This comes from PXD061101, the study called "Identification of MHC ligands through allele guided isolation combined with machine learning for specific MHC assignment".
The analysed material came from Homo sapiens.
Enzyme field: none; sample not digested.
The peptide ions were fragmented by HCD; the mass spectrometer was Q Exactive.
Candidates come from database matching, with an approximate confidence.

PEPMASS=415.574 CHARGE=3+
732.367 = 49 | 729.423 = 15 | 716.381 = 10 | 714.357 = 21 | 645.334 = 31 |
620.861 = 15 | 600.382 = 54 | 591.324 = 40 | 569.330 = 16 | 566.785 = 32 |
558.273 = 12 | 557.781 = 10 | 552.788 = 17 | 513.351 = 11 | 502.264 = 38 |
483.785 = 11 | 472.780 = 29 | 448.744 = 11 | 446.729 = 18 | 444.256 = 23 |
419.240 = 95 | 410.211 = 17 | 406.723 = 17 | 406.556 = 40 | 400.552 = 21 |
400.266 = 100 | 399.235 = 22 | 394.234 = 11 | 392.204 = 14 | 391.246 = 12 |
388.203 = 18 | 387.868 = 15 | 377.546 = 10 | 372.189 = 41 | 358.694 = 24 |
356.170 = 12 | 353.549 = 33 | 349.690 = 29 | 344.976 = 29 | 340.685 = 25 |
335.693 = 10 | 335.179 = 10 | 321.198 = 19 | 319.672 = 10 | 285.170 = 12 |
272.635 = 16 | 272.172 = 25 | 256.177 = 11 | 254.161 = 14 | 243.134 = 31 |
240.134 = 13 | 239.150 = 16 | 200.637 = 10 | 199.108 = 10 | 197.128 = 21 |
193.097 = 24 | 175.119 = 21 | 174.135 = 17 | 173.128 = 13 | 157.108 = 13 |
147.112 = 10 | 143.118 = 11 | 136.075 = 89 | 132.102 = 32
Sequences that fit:
1. RVYPESIPRK 99%
Modified residues: none
Molecular formula: C56H93N17O15
Share of listed intensity explained: 35%
Cleavages seen: 7 of 9
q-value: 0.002
Order not shown by the fragments: R1-V2, P8-R9
Labelled peaks:
imm. Y 136.075
y1 147.112
y3(2+) 200.637
b2-NH3 239.150
b2 256.177
a3 391.246
y3 400.266
b3 419.240
y4 513.351
y5 600.382
b5 645.334
b6-H2O 714.357
y6 729.423
b6 732.367